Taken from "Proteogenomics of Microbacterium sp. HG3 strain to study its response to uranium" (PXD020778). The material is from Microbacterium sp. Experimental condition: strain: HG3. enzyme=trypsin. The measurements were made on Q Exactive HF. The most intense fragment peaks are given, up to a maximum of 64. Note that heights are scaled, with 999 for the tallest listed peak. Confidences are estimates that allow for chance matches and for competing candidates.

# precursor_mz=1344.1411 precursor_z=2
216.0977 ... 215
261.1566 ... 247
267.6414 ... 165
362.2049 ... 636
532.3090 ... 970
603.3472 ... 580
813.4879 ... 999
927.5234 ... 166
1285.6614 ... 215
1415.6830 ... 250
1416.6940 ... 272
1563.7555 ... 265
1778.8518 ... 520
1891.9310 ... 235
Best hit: EFFGTSQLSQFMDQNNPLAGLTNK
Posterior probability: 0.90
PTMs: none; Calculated monoisotopic mass: 2686.2697 Da; Precursor mass error: -0.8 ppm; Cleavages seen: 7 of 23; Observed mass: 2686.268 Da
Fragment matches: y(8) (813.4879), y(5) (532.3090), y(3) (362.2049), y(6) (603.3472), y(13) M+1 (1416.6940), y(13) (1415.6830), y(2) (261.1566), int SQ (216.0977), y(9) (927.5234)